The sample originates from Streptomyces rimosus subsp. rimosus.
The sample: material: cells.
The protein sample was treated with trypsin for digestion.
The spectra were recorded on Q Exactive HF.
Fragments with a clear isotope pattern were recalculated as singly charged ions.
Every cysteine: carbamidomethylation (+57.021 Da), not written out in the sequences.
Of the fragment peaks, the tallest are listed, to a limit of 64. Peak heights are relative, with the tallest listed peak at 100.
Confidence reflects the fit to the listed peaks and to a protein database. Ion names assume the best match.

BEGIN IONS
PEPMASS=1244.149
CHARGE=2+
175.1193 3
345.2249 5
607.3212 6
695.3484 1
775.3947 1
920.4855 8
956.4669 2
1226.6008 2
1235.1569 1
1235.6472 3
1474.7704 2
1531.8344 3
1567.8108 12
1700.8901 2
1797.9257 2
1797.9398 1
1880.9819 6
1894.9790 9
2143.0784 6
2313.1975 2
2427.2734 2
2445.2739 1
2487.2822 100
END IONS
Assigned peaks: y(1) +R at 175.1193, y(3) +AV at 345.2249, y(5) +FD at 607.3212, y(8) +HPD at 956.4669, b(15) at 1531.8344, b(18) +HPD at 1880.9819, b(20) +FD at 2143.0784, b(22) +AV at 2313.1975, parent-H2O(2+) at 1235.1569, parent-NH3(2+) at 1235.6472, parent at 2487.2822
Sequences that fit:
  ALAVAYVHGLGPRPEHPDFDAVR [60%]